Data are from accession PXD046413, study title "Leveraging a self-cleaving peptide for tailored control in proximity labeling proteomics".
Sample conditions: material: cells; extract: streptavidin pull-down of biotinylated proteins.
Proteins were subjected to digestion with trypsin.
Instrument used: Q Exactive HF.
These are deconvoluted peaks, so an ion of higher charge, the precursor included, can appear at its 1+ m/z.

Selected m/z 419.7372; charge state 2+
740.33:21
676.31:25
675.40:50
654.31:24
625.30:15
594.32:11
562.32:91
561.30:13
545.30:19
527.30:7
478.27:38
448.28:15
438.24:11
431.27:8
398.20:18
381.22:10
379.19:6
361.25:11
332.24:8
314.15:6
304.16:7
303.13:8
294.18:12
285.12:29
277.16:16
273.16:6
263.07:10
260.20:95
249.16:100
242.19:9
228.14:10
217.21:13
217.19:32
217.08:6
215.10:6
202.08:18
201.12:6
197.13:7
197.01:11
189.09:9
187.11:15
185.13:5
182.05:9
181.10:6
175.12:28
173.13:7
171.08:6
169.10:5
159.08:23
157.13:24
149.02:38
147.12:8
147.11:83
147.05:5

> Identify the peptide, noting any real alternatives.
YLNSTLK (99%)

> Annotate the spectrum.
y1 = 147.11 | int ST-H2O = 171.08 | int ST = 189.09 | int NS = 202.08 | y2-H2O = 242.19 | a2 = 249.16 | y2 = 260.20 | b2 = 277.16 | int NST-H2O = 285.12 | int NST = 303.13 | y3 = 361.25 | y4 = 448.28 | y5-NH3 = 545.30 | y5 = 562.32 | y6 = 675.40

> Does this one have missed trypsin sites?
There are none.

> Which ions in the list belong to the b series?
b2.

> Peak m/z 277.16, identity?
The identity of the m/z 277.16 peak is b2: the first 2 residues (YL), charge 1+.

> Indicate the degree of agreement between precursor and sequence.
The expected m/z is 419.7371, making the error +0.3 ppm.